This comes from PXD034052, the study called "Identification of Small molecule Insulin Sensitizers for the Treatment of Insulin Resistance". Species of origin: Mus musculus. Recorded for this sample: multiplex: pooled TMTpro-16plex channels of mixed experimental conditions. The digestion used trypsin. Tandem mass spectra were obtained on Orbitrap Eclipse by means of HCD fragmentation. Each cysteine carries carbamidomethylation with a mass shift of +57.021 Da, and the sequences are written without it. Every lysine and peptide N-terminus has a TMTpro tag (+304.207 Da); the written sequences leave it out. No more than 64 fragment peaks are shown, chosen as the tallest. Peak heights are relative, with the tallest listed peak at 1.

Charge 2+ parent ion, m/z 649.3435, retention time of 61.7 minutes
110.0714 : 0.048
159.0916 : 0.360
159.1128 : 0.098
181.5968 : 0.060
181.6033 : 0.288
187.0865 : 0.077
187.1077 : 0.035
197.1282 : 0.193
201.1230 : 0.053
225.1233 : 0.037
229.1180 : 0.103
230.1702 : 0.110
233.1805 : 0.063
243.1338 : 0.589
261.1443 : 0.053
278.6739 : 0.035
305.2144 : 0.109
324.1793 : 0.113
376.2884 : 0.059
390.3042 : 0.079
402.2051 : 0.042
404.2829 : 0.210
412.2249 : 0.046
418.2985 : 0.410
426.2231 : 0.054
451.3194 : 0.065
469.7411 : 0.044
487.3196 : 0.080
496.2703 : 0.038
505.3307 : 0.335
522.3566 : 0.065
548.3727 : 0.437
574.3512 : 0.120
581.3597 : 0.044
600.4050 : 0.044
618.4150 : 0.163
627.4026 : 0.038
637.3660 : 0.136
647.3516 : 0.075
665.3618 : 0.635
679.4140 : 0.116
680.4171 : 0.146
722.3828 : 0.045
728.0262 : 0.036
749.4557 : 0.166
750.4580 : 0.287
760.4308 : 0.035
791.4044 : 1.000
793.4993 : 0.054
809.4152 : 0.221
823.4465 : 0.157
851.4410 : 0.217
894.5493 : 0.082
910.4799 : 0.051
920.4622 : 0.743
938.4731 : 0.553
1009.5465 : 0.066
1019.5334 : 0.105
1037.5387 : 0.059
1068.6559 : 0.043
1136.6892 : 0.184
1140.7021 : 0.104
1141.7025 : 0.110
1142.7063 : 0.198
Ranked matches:
* ISCWSVEL (prob. 0.99)
Calculated mass: 1296.6709 Da; Precursor error: +1.2 ppm; Explained intensity: 49%; Bond coverage: 6 of 7; Protein's organism: Bos taurus; Measured neutral mass: 1296.672 Da
Peak assignments: {"y2": 261.14, "b1": 418.30, "b2": 505.33, "b3": 665.36, "b4": 851.44, "b5": 938.47, "b6": 1037.54, "y2-H2O": 243.13, "b2-H2O": 487.32, "b3-H2O": 647.35, "b5-H2O": 920.46, "b6-H2O": 1019.53, "a1": 390.30, "a3": 637.37, "a4": 823.45, "a5": 910.48, "a6": 1009.55, "int. SV-CO": 159.11, "int. SV": 187.11, "int. VE-CO": 201.12, "int. VE": 229.12, "immonium W": 159.09, "whole tag": 305.21}